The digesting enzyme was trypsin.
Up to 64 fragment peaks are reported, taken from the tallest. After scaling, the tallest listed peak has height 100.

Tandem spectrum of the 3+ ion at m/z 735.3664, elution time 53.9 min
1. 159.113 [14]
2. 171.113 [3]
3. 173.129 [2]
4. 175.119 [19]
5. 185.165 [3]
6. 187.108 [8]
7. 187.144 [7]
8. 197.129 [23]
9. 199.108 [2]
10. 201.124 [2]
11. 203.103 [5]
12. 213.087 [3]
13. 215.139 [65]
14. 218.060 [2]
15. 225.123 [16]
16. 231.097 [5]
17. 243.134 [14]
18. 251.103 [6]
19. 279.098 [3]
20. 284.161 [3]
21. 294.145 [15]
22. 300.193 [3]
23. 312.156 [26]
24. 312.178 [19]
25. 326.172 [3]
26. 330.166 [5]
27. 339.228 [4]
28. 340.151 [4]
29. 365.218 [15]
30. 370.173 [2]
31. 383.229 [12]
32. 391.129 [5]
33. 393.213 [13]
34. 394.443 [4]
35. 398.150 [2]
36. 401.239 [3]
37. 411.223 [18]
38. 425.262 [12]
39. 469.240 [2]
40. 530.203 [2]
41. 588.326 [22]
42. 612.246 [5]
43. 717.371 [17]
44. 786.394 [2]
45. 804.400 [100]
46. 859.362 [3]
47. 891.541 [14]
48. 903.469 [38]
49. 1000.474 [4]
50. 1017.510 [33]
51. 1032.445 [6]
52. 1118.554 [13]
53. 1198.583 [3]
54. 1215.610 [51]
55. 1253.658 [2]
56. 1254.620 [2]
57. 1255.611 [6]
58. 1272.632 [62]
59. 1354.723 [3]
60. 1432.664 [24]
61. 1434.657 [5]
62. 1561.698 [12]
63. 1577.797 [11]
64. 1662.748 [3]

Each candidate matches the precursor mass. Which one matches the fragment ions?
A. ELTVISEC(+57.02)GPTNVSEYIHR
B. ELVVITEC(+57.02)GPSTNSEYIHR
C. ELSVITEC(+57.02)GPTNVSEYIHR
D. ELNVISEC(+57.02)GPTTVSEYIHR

Option C: ELSVITEC(+57.02)GPTNVSEYIHR.

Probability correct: 90%
Identified fragments: y1 at 175.119, y2 at 312.178, y3 at 425.262, y4 at 588.326, y5 at 717.371, y6 at 804.400, y7 at 903.469, y8 at 1017.510, y9 at 1118.554, y10 at 1215.610, y11 at 1272.632, y12 at 1432.664, y13 at 1561.698, y14 at 1662.748, b2 at 243.134, b3 at 330.166, y6-H2O at 786.394, y10-NH3 at 1198.583, y11-H2O at 1254.620, y11-NH3 at 1255.611, b2-H2O at 225.123, b3-H2O at 312.156, b4-H2O at 411.223, a2 at 215.139, SV-CO internal at 159.113, PT-CO internal at 171.113, LS-CO internal at 173.129, SV internal at 187.108, PT internal at 199.108, LS internal at 201.124, TE-CO internal at 203.103, TE-H2O internal at 213.087, C(+57.02)G internal at 218.060, TE internal at 231.097, LSV internal at 300.193, GPTN internal at 370.173, TEC(+57.02) internal at 391.129, SVIT internal at 401.239